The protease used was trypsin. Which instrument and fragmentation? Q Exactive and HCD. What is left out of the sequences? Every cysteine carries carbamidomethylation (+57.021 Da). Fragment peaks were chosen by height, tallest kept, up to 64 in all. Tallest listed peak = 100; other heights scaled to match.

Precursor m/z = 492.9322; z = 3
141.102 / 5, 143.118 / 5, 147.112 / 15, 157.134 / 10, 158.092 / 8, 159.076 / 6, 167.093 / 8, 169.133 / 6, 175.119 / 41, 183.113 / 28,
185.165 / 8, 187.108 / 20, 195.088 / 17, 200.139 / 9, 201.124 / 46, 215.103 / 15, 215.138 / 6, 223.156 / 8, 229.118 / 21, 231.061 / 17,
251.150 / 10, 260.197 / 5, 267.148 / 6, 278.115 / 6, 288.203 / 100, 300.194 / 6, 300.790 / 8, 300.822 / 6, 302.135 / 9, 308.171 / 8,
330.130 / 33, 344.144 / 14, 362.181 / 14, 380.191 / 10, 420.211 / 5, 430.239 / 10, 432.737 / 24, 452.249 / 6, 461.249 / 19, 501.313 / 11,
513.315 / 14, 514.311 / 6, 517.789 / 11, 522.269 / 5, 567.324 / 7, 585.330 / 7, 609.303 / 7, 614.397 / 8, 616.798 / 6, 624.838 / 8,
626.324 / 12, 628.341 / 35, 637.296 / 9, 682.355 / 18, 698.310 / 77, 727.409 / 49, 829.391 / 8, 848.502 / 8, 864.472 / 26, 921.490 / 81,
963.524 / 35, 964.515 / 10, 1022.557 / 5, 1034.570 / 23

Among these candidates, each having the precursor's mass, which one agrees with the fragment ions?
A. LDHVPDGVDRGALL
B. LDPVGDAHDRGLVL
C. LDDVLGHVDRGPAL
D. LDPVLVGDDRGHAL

LDDVLGHVDRGPAL, candidate C. A count of matched b and y ions gives 4 for A, 3 for B, 15 for C and 3 for D.

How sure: very high, 99%
Annotated peaks:
- 201.124: a2
- 229.118: b2
- 300.194: y3
- 308.171: int. LGH
- 330.130: int. DDV
- 344.144: b3
- 432.737: y8++
- 461.249: y9++
- 513.315: y5
- 517.789: y10++
- 567.324: y11++
- 624.838: y12++
- 628.341: y6
- 682.355: y13++
- 727.409: y7
- 864.472: y8
- 921.490: y9
- 1034.570: y10